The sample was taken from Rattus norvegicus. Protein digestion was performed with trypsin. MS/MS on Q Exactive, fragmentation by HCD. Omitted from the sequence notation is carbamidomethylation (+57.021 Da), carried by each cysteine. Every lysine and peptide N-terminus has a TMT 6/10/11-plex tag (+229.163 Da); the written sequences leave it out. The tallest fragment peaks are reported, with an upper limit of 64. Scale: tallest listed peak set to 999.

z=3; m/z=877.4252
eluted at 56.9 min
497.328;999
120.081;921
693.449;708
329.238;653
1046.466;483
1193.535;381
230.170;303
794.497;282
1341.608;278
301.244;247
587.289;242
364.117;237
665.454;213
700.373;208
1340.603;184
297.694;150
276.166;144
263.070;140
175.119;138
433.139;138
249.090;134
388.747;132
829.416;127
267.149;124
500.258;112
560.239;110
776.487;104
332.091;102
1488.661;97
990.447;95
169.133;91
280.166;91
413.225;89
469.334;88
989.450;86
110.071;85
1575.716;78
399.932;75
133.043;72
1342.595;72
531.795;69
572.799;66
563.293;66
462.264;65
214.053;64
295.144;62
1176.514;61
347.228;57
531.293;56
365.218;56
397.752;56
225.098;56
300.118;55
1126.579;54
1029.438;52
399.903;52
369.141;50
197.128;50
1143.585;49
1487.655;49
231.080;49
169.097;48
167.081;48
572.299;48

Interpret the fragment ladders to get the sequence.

Converting the precursor at m/z 877.4252 (3+) to neutral mass gives 2629.254 Da.

We read the y series from the C-terminus, starting from water plus a proton (19.018):
y1 175.119: +156.101 = R
y2 276.166: +101.047 = T
y3 413.225: +137.059 = H
y4 500.258: +87.033 = S
y5 587.289: +87.031 = S
y6 700.373: +113.084 = L/I
y7 829.416: +129.043 = E
y8 989.450: +160.034 = C(+57.02)
y9 1046.466: +57.016 = G
y10 1193.535: +147.069 = F
y11 1340.603: +147.068 = F
From the last y ion to the whole peptide (MH+): 1289.66 = an unresolved gap

Stepping through the b ions from the N-terminus, beginning from a proton (1.007):
b1 329.238: +328.231 = V with the terminal +229.16
b3 497.328: +168.090 = a gap that could be A + P
b5 693.449: +196.121 = a gap that could be P + V
b6 794.497: +101.048 = T
b ion 1143.585: +349.088 = an unresolved gap

The complement of y 1340.603 lies 147.08 from b 1143.585: F

Partial sequence: V{168.090}{196.121}T{349.088}FFFGCELSSHTR. Mass does not tell L from I, so L stands for either.

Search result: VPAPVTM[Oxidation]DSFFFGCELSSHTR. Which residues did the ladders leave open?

PA accounts for the 168.090 gap (calc. 168.090).
PV accounts for the 196.121 gap (calc. 196.121).
M[Oxidation]DS accounts for the 349.088 gap (calc. 349.094).
Peptide mass: 2629.251 Da (calculated).

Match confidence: very high, 99%
Assigned peaks: 110.071 [imm. H] | 120.081 [imm. F] | 133.043 [imm. C(cam)] | 169.097 [int(PA)] | 169.133 [int(PV-CO)] | 175.119 [y1] | 197.128 [int(PV)] | 225.098 [int(SH)] | 230.170 [whole tag] | 231.080 [int(TM[Oxidation]-H2O)] | 249.090 [int(TM[Oxidation])] | 263.070 [int(M[Oxidation]D)] | 267.149 [int(FF-CO)] | 276.166 [y2] | 295.144 [int(FF)] | 301.244 [a1] | 329.238 [b1] | 364.117 [int(TM[Oxidation]D)] | 365.218 [int(PAPV)] | 413.225 [y3] | 469.334 [a3] | 497.328 [b3] | 500.258 [y4] | 560.239 [int(PVTM[Oxidation]D)] | 587.289 [y5] | 665.454 [a5] | 693.449 [b5] | 700.373 [y6] | 776.487 [b6-H2O] | 794.497 [b6] | 829.416 [y7] | 989.450 [y8] | 990.447 [y8 isotope] | 1029.438 [y9-NH3] | 1046.466 [y9] | 1143.585 [b9] | 1176.514 [y10-NH3] | 1193.535 [y10] | 1340.603 [y11] | 1341.608 [y11 isotope]